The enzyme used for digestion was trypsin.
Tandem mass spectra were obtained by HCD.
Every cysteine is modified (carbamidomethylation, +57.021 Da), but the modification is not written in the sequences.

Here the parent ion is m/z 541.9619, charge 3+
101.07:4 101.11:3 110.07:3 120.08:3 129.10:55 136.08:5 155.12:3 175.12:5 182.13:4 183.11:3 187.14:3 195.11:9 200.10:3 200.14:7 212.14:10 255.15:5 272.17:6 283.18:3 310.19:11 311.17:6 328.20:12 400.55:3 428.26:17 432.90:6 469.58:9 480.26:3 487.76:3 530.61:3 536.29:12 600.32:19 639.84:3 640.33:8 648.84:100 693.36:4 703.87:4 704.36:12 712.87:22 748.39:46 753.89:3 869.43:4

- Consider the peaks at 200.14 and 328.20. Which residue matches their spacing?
  The gap is 128.06, which matches glutamine (Q), residue mass 128.06.

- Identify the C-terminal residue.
  R = arginine.

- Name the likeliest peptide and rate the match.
  KAQPPQAFRGDGVPR (0.98)

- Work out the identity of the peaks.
  101.07	Imm-Q
101.11	a1
120.08	Imm-F
175.12	y1
182.13	b2-H2O
183.11	b2-NH3
195.11	int(PP)
200.10	int(AQ)
200.14	b2
255.15	y2-NH3
272.17	y2
310.19	b3-H2O
311.17	b3-NH3
328.20	b3
428.26	y4
432.90	y12^3
487.76	y9^2
536.29	prec-NH3^3
639.84	y12-H2O^2
640.33	y12-NH3^2
648.84	y12^2
703.87	y13-H2O^2
712.87	y13^2
748.39	y14^2